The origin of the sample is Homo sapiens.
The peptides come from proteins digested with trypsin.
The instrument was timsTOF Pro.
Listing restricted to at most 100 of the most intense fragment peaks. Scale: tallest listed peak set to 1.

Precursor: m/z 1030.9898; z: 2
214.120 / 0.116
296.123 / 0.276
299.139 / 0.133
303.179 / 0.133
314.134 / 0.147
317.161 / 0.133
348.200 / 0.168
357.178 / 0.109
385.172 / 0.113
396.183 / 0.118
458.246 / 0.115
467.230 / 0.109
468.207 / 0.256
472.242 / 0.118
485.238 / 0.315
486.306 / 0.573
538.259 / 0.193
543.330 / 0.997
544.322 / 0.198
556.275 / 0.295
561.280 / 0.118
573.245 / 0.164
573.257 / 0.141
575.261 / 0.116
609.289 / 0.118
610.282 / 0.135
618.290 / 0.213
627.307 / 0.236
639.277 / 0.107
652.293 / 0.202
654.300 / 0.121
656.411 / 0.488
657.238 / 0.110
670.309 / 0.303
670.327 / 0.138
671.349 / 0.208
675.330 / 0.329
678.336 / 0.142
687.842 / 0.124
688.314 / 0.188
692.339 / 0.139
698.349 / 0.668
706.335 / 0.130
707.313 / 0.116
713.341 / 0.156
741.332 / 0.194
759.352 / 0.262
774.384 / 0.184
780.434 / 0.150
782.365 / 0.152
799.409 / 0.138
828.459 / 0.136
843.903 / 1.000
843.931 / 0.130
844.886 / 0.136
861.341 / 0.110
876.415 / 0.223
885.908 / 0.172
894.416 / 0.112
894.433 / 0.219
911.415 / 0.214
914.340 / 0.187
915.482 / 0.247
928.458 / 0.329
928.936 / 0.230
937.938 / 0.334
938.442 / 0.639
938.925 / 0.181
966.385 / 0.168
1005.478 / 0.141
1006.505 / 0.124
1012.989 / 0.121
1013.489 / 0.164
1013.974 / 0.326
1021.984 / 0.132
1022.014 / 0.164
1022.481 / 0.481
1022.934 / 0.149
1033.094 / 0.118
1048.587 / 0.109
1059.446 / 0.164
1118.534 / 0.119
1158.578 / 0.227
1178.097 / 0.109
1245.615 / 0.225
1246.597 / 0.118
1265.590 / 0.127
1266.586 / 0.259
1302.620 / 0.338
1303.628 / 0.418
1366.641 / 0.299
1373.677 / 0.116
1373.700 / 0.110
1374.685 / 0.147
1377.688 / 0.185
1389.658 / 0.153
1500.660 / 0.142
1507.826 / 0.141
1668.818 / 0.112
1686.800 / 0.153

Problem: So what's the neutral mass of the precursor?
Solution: 2059.965 Da, found by subtracting 1.00728 from the m/z and multiplying the difference by 2.

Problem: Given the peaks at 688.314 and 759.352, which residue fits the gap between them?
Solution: Measured gap 71.038 versus residue mass 71.037: a match to alanine (A).

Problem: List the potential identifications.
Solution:
* SVSTPSEAGSQDSGDLGPLTR (prob. 99%)

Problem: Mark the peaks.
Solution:
y4: 486.31
y5: 543.33
y6: 656.41
y8: 828.46
y9: 915.48
y11: 1158.58
y12: 1245.62
y13: 1302.62
y14: 1373.68
y17: 1686.80
y17 2+: 843.90
y18 2+: 894.42
y19 2+: 937.94
b5: 472.24
b7: 688.31
b8: 759.35
y10-NH3: 1013.49
y14-H2O 2+: 678.34
y18-NH3 2+: 885.91
y19-H2O 2+: 928.94
b4-H2O: 357.18
b7-H2O: 670.31
b8-H2O: 741.33
b16-H2O: 1500.66
precursor-H2O 2+: 1021.98
precursor-NH3 2+: 1022.48
int. PSE-H2O: 296.12
int. PSE: 314.13
int. PSEA: 385.17
y19 2+ isotope: 938.44
y13 isotope: 1303.63
y14 isotope: 1374.69

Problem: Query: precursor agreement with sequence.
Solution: Since the calculated m/z is 1030.9902, the error works out to -0.4 ppm.